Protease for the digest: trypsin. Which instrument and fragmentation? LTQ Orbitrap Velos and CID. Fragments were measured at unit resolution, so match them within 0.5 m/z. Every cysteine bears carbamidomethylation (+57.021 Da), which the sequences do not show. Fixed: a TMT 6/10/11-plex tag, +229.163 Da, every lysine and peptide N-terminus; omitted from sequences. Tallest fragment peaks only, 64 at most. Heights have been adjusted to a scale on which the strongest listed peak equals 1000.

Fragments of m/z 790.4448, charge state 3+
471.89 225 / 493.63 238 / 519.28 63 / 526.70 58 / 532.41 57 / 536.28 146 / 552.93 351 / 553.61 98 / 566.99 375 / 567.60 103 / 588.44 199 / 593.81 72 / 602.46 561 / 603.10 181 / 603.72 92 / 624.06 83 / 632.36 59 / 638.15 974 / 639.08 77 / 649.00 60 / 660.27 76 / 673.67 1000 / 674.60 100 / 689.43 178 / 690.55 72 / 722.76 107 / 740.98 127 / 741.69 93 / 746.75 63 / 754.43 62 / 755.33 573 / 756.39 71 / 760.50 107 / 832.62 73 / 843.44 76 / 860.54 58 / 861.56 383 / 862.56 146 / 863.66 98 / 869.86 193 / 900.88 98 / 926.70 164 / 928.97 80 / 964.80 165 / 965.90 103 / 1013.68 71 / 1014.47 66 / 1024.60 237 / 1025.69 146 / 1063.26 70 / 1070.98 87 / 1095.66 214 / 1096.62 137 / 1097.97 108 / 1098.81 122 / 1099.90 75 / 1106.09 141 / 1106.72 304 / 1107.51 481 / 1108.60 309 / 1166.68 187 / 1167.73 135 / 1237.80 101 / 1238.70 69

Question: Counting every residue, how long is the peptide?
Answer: 18 residues in total.

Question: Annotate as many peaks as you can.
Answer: 493.63: b5^2+, 519.28: y4, 566.99: b6^2+, 602.46: b7^2+, 632.36: y5, 638.15: b8^2+, 673.67: b9^2+, 689.43: y6, 690.55: y6 13C, 740.98: y14-H2O^2+, 755.33: b10^2+, 843.44: y8-H2O, 860.54: b13-H2O^2+, 861.56: y8, 862.56: y8 13C, 869.86: b13^2+, 1013.68: y17^2+, 1024.60: y9, 1025.69: y9 13C, 1095.66: y10, 1096.62: y10 13C, 1166.68: y11, 1167.73: y11 13C, 1237.80: y12, 1238.70: y12 13C

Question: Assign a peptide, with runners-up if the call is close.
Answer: NGLKNFAAAYATGLLCAR
Chance of being right: 99%

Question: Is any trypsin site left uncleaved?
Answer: 1; cleavage was missed after K4.

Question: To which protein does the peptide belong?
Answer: Large ribosomal subunit protein uL18 C-terminal eukaryotes domain-containing protein (PECAL_2P09390, A0A8J2SCH1), residues 90 to 107.

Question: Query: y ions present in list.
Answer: y4, y5, y6, y8, y9, y10, y11, y12 and y17.